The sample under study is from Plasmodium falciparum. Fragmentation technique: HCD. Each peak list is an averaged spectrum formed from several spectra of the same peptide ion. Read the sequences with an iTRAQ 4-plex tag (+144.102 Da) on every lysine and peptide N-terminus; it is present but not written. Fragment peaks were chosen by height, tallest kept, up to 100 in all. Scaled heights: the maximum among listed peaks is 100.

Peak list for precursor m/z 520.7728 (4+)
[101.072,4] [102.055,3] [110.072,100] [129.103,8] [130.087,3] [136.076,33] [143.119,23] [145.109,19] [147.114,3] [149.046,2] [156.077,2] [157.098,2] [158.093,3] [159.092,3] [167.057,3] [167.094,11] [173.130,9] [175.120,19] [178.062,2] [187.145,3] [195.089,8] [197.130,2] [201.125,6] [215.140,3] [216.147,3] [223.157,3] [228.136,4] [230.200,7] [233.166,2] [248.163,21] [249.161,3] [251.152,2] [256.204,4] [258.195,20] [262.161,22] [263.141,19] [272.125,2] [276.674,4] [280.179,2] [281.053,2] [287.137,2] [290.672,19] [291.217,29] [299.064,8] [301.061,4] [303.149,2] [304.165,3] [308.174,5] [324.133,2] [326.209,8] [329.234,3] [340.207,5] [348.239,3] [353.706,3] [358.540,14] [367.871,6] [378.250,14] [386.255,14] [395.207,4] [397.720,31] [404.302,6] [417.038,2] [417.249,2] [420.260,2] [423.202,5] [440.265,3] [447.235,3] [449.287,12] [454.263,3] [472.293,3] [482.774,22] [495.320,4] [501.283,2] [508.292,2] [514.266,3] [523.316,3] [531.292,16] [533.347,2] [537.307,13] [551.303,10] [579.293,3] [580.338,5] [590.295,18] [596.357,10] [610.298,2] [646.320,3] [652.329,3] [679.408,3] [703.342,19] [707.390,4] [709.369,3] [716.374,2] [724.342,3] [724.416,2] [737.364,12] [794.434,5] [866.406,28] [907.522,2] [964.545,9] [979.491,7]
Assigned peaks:
175.120	y1
304.165	y2
417.249	y3
531.292	y4
646.320	y5
703.342	y6
866.406	y7
979.491	y8
216.147	b1
329.234	b2
386.255	b3
523.316	b4
262.161	b4(2+)
580.338	b5
290.672	b5(2+)
679.408	b6
340.207	b6(2+)
794.434	b7
397.720	b7(2+)
907.522	b8
454.263	b8(2+)
964.545	b9
482.774	b9(2+)
551.303	b10(2+)
367.871	b10(3+)
158.093	y1-17
287.137	y2-17
514.266	y4-17
495.320	a4
129.103	GV-28 internal
157.098	GV internal
167.094	GH-28 internal
195.089	GH internal
223.157	HI-28 internal
228.136	NL internal
251.152	HI internal
272.125	GVD internal
308.174	LGH internal
423.202	DLGH internal
102.055	immonium E
110.072	immonium H
136.076	immonium Y
145.109	intact tag
Shortlist:
1) ALGHGVDLGHIYGDNLER: 0.99
Modifications: only the fixed ones; Formula: C88[13C]3H142N27[15N]O28; Monoisotopic mass: 2079.0619 Da; Explained intensity: 57%; Backbone bonds with an ion: 17 of 17